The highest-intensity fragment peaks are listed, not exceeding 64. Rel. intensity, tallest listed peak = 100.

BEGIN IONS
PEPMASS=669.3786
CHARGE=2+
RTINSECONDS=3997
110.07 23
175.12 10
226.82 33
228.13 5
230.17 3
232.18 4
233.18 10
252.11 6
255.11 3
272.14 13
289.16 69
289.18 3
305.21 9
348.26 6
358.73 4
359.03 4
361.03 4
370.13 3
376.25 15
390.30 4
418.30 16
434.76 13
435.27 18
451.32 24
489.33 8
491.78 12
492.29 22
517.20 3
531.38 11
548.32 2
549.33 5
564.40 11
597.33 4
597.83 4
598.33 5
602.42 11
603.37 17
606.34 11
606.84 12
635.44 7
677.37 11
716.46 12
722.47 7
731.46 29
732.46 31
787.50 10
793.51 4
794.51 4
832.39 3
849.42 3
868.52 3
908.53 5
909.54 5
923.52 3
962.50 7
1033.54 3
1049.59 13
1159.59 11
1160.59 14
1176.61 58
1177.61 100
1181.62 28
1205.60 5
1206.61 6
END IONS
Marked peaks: 175.12 -> y1+ +R | 289.16 -> y2+ +N | 849.42 -> y7+ | 962.50 -> y8+ +L | 376.25 -> b1+ +(tmtpro)-A | 489.33 -> b2+ +L | 603.37 -> b3+ +N | 716.46 -> b4+ +I | 787.50 -> b5+ +A | 1049.59 -> b7+ +FD | 272.14 -> y2-NH3+ | 832.39 -> y7-NH3+ | 348.26 -> a1+ | 305.21 -> tag ion
Possible sequences:
1. (tmtpro)-ALNIAFDNR (99%)
Formula: C53[13C]7H97N15[15N]2O17 | Theoretical neutral mass: 1336.7424 Da | Backbone bonds with an ion: 7 of 8 | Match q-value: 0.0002 | Measured neutral mass: 1336.743 Da | Order taken from the database: F6-D7
Another precursor seems to contribute: (tmtpro)-LLAEHNLDASAIK(tmtpro) [z=3] - 451.32 -> y1+ | 531.38 -> b2+ | 564.40 -> y2+ | 602.42 -> b3+ | 635.44 -> y3+ | 722.47 -> y4+ | 731.46 -> b4+ | 793.51 -> y5+ | 868.52 -> b5+ | 908.53 -> y6+

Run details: Proteolysis was carried out with trypsin. Analysis was carried out on Orbitrap Fusion Lumos.